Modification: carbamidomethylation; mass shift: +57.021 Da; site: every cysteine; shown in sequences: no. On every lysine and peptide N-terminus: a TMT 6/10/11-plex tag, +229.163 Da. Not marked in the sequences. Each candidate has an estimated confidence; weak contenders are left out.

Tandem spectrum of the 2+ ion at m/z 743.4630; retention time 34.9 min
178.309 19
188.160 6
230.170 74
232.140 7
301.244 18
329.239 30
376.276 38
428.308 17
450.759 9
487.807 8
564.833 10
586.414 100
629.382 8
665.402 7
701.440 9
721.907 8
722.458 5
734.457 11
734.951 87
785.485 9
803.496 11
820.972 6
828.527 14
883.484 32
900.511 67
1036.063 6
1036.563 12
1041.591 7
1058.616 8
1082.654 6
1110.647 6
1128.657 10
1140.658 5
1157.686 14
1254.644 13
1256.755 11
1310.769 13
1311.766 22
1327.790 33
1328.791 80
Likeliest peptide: VVSNRDPLK
Posterior probability: 99%
Modified residues: only the fixed ones
Formula: C60[13C]8H118N16[15N]2O18
Monoisotopic mass: 1484.9081 Da
Precursor error: +2.3 ppm
Explained intensity: 65%
Measured neutral mass: 1484.911 Da
Marked peaks:
m/z 376.28: y1 +K
m/z 586.41: y3 +PL
m/z 701.44: y4 +D
m/z 1058.62: y7 +SNR
m/z 1157.69: y8 +V
m/z 329.24: b1 +V
m/z 428.31: b2 +V
m/z 629.38: b4 +SN
m/z 785.49: b5 +R
m/z 900.51: b6 +D
m/z 450.76: b6²⁺
m/z 1110.65: b8 +PL
m/z 1041.59: y7-NH3
m/z 1140.66: y8-NH3
m/z 883.48: b6-NH3
m/z 301.24: a1
m/z 1082.65: a8
m/z 734.46: precursor-H2O²⁺
m/z 734.95: precursor-NH3²⁺
m/z 230.17: cleaved tag

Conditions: Species sampled: Arabidopsis thaliana. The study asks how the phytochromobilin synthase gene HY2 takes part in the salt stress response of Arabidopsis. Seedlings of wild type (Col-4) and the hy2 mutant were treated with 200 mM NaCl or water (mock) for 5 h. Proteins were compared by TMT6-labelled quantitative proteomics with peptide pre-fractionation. Conditions of this sample: strain: Col-4; material: seedlings; genotype: wild type; medium: half-strength Murashige and Skoog, 1% sucrose, agar; fraction: 5. The peptides come from proteins digested with trypsin. These are HCD spectra acquired on Orbitrap Fusion Lumos.